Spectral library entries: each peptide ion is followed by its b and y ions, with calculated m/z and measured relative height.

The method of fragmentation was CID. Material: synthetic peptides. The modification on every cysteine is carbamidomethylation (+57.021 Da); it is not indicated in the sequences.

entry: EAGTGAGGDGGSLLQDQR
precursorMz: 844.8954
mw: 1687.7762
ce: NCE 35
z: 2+
mass: [258.108,303.178,359.156,416.178,418.204,487.215,487.257,544.236,544.770,546.263,573.281,601.258,637.310,659.347,665.821,716.285,716.345,744.856,772.431,773.306,780.374,830.328,859.463,916.485,917.360,973.506,1030.444,1088.533,1143.528,1145.555,1202.576,1271.586,1273.613,1330.635,1386.613,1431.682,1488.704,1514.672,1559.741]
relInt: [1,45,3,2,31,6,6,2,2,72,3,5,8,73,29,51,51,74,26,12,7,3,19,32,15,62,6,54,12,41,100,10,16,25,23,1,1,4,1]
assignment: ["b(3)","y(2)","b(4)","b(5)","y(3)","b(6)","y(9)^2","b(7)","y(10)^2","y(4)","y(11)^2","b(8)","y(13)^2","y(5)","y(14)^2","b(9)","y(15)^2","y(16)^2","y(6)","b(10)","y(17)^2","b(11)","y(7)","y(8)","b(12)","y(9)","b(13)","y(10)","b(14)","y(11)","y(12)","b(15)","y(13)","y(14)","b(16)","y(15)","y(16)","b(17)","y(17)"]

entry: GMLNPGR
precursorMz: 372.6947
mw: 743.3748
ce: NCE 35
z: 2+
mass: [175.119,189.069,222.122,232.140,278.664,302.153,329.193,344.184,416.196,443.236,513.249,556.320,570.270,687.361]
relInt: [1,41,1,1,41,34,69,2,37,72,1,100,1,1]
assignment: ["y(1)","b(2)","y(4)^2","y(2)","y(5)^2","b(3)","y(3)","y(6)^2","b(4)","y(4)","b(5)","y(5)","b(6)","y(6)"]

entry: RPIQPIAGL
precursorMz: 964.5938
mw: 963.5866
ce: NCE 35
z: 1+
mass: [367.245,373.245,470.297,495.304,592.357,598.356,705.441,711.440,776.478,808.493,833.499]
relInt: [8,2,31,24,6,11,10,2,17,21,100]
assignment: ["b(3)","y(4)","y(5)","b(4)","b(5)","y(6)","b(6)","y(7)","b(7)","y(8)","b(8)"]

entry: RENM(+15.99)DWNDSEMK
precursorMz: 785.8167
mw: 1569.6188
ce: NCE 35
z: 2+
mass: [278.153,286.151,362.153,400.194,407.196,455.192,481.693,494.228,539.206,547.229,582.722,586.223,609.255,643.245,647.244,662.256,712.764,723.298,848.336,909.377,962.378,1024.404,1077.405,1164.438,1171.439,1285.482,1293.480,1414.525,1424.521]
relInt: [40,3,1,5,3,1,2,76,5,6,5,1,12,2,15,76,5,12,14,98,15,6,100,9,2,4,76,2,29]
assignment: ["y(2)","b(2)","y(6)^2","b(3)","y(3)","y(7)^2","b(7)^2","y(4)","b(8)^2","b(4)","b(9)^2","y(9)^2","y(5)","y(10)^2","b(10)^2","b(5)","b(11)^2","y(6)","b(6)","y(7)","b(7)","y(8)","b(8)","b(9)","y(9)","y(10)","b(10)","y(11)","b(11)"]

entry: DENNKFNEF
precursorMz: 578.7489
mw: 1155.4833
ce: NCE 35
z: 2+
mass: [166.086,245.077,295.129,301.132,359.120,409.172,431.688,456.714,473.163,496.209,521.235,556.240,601.258,684.335,748.326,798.378,862.369,912.421,991.412]
relInt: [8,13,8,1,3,10,6,6,11,100,3,30,14,6,16,6,30,23,56]
assignment: ["y(1)","b(2)","y(2)","b(5)^2","b(3)","y(3)","b(7)^2","y(7)^2","b(4)","b(8)^2","y(8)^2","y(4)","b(5)","y(5)","b(6)","y(6)","b(7)","y(7)","b(8)"]

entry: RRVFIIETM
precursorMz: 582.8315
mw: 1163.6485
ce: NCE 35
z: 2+
mass: [251.106,280.177,313.210,336.719,380.149,393.261,412.278,457.782,493.233,508.306,559.346,606.317,672.430,753.385,785.514,852.454,914.557,1008.555,1015.605]
relInt: [9,4,4,8,3,16,2,100,3,22,7,1,4,1,4,1,4,2,2]
assignment: ["y(2)","b(4)^2","b(2)","b(5)^2","y(3)","b(6)^2","b(3)","b(7)^2","y(4)","b(8)^2","b(4)","y(5)","b(5)","y(6)","b(6)","y(7)","b(7)","y(8)","b(8)"]

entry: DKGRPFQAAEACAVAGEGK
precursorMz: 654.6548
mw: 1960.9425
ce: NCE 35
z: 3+
mass: [204.134,229.130,231.121,244.129,301.151,316.174,333.177,351.190,390.198,396.189,415.219,431.708,450.738,457.252,461.235,486.257,496.229,531.748,550.778,554.305,560.304,567.266,586.296,631.296,631.341,666.312,701.373,701.830,704.830,751.364,753.356,786.883,791.372,815.394,829.432,831.407,859.918,862.409,879.915,900.469,908.426,971.506,991.451,1062.488,1100.548,1133.526,1171.585,1261.584,1331.616,1402.653,1408.653,1505.705]
relInt: [10,1,1,5,1,2,3,2,21,8,13,7,26,10,41,32,3,7,43,5,43,5,79,62,62,21,5,40,4,40,11,37,74,13,15,8,100,66,67,16,18,14,40,15,9,7,6,1,1,1,1,1]
assignment: ["y(2)","b(4)^2","y(5)^2","b(2)","b(3)","y(7)^2","y(3)","b(6)^2","y(4)","y(8)^2","b(7)^2","y(9)^2","b(8)^2","b(4)","y(5)","b(9)^2","y(10)^2","y(11)^2","b(10)^2","b(5)","y(6)","y(12)^2","b(11)^2","y(13)^2","y(7)","b(12)^2","b(6)","b(13)^2","y(14)^2","b(14)^2","y(15)^2","b(15)^2","y(8)","b(16)^2","b(7)","y(16)^2","y(17)^2","y(9)","b(17)^2","b(8)","b(18)^2","b(9)","y(10)","y(11)","b(10)","y(12)","b(11)","y(13)","b(12)","b(13)","y(14)","y(15)"]

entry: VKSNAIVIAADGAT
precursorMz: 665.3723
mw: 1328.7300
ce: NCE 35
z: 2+
mass: [191.103,228.171,248.124,315.203,363.151,413.263,429.246,434.188,484.300,500.283,505.225,541.814,570.325,605.843,613.367,615.838,618.309,712.435,717.378,825.519,830.462,896.556,901.499,967.594,1015.542,1082.620,1102.574,1139.642,1210.679,1230.669]
relInt: [1,1,2,4,17,17,3,24,3,10,63,1,14,65,56,5,55,67,34,100,8,41,2,50,13,12,4,7,3,1]
assignment: ["y(2)","b(2)","y(3)","b(3)","y(4)","b(8)^2","b(4)","y(5)","b(10)^2","b(5)","y(6)","b(11)^2","b(12)^2","b(13)^2","b(6)","y(13)^2","y(7)","b(7)","y(8)","b(8)","y(9)","b(9)","y(10)","b(10)","y(11)","b(11)","y(12)","b(12)","b(13)","y(13)"]

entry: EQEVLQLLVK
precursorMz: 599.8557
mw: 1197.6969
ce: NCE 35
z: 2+
mass: [246.181,258.108,357.250,359.265,387.151,406.784,471.305,472.349,486.219,535.334,600.408,713.492,727.362,812.560,840.446,941.603,953.530,1052.599]
relInt: [15,3,1,12,1,1,3,25,2,1,1,100,1,16,1,17,4,3]
assignment: ["y(2)","b(2)","y(6)^2","y(3)","b(3)","y(7)^2","y(8)^2","y(4)","b(4)","y(9)^2","y(5)","y(6)","b(6)","y(7)","b(7)","y(8)","b(8)","b(9)"]

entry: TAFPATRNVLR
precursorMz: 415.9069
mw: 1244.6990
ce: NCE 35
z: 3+
mass: [173.092,175.119,194.139,251.161,288.203,320.160,329.211,373.203,379.735,387.271,430.225,463.780,479.759,488.250,501.314,536.301,537.314,572.833,589.298,657.415,758.463]
relInt: [8,1,1,1,1,5,1,1,1,1,1,48,1,1,1,1,100,3,1,1,1]
assignment: ["b(2)","y(1)","y(3)^2","y(4)^2","y(2)","b(3)","y(5)^2","b(7)^2","y(6)^2","y(3)","b(8)^2","y(8)^2","b(9)^2","b(5)","y(4)","b(10)^2","y(9)^2","y(10)^2","b(6)","y(5)","y(6)"]

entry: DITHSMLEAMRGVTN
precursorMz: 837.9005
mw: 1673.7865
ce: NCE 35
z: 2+
mass: [234.108,330.166,333.177,390.198,439.213,464.216,467.225,546.299,554.257,561.276,565.254,643.305,673.321,677.340,685.297,721.350,723.845,748.377,771.874,780.387,798.381,877.420,927.424,990.504,998.461,1121.544,1129.502,1208.576,1285.603,1342.624,1345.635,1441.693,1446.683,1542.740]
relInt: [1,1,1,3,6,2,7,10,26,2,2,13,23,12,29,53,21,25,100,100,90,34,23,23,10,15,8,21,6,1,4,3,3,1]
assignment: ["y(2)","b(3)","y(3)","y(4)","y(8)^2","b(8)^2","b(4)","y(5)","b(5)","y(10)^2","b(10)^2","b(11)^2","y(12)^2","y(6)","b(6)","b(13)^2","y(13)^2","y(7)","b(14)^2","y(14)^2","b(7)","y(8)","b(8)","y(9)","b(9)","y(10)","b(10)","y(11)","b(11)","b(12)","y(12)","b(13)","y(13)","b(14)"]